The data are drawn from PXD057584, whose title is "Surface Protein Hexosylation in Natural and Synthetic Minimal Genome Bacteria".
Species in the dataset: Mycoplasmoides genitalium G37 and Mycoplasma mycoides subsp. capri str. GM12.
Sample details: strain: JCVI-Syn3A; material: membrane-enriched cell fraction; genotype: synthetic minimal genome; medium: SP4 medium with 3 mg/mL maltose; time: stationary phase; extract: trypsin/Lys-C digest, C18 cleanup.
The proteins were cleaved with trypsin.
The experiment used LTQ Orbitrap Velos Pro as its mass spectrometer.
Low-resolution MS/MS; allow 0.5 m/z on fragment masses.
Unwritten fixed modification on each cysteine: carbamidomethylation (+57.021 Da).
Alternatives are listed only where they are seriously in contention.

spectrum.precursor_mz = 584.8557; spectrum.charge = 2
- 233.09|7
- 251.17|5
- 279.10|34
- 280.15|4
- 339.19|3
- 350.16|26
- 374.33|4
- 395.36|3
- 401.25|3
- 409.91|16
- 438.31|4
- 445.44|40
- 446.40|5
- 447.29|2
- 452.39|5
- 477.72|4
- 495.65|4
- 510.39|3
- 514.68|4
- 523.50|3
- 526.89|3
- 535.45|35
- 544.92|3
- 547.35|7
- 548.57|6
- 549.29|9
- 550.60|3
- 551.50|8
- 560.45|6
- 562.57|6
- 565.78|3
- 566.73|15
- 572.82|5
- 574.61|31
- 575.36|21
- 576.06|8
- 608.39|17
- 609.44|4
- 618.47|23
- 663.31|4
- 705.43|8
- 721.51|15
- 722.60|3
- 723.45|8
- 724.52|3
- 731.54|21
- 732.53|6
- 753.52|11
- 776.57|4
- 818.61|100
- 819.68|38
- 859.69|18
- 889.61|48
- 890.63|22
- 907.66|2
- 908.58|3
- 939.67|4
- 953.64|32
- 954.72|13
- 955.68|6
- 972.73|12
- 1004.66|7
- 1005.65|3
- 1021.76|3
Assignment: VPIQLATTAVR (near certain)
Formula: C52H93N15O15
Error: -0.6 ppm
Backbone bonds with an ion: 7 of 10
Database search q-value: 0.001
Protein match: NADH oxidase (TS59_0297, A0AAE2EHJ7)
Location: 295-305
Termini: one end was not made by the enzyme
Residues the ladder does not order: T8-R11
Fragment assignments:
| m/z | ion |
|---|---|
| 438.31 | b4 |
| 446.40 | y4 |
| 523.50 | a5 |
| 535.45 | y10(2+) |
| 547.35 | y5 |
| 551.50 | b5 |
| 576.06 | prec-H2O(2+) |
| 618.47 | y6 |
| 731.54 | y7 |
| 732.53 | y7+i |
| 859.69 | y8 |
| 972.73 | y9 |